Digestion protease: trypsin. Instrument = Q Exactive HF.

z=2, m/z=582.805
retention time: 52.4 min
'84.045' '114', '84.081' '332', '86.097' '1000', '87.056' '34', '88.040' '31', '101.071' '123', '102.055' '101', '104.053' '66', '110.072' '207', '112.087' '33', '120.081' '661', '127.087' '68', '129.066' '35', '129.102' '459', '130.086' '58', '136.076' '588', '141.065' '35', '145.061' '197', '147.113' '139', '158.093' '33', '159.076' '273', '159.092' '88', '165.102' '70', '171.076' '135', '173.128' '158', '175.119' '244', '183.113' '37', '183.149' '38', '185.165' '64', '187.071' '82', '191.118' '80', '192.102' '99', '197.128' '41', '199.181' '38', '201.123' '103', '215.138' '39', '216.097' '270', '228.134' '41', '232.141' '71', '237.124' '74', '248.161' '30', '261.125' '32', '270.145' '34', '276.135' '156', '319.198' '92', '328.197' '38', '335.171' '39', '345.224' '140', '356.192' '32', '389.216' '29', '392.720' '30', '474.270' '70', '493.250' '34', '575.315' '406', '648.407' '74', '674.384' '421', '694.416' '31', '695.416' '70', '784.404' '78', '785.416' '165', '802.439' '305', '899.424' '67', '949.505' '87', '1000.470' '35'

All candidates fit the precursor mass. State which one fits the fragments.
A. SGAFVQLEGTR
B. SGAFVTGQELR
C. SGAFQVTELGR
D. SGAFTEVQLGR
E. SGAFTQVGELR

C, that is, SGAFQVTELGR. The matched b and y ions number 6 for A, 5 for B, 10 for C, 7 for D and 6 for E.

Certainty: almost certain
Marked peaks: 84.05: imm(E-H2O), 86.10: imm(L/I), 101.07: imm(Q), 102.06: imm(E), 112.09: imm(R-NH3), 120.08: imm(F), 129.07: int. GA, 145.06: b2+, 158.09: y1-NH3+, 173.13: int. VT-CO, 175.12: y1+, 183.11: int. VT-H2O, 201.12: int. VT, 216.10: b3+, 228.13: int. QV, 232.14: y2+, 276.14: int. FQ, 328.20: y3-NH3+, 345.22: y3+, 392.72: y7-H2O++, 474.27: y4+, 575.32: y5+, 674.38: y6+, 785.42: y7-NH3+, 802.44: y7+, 949.51: y8+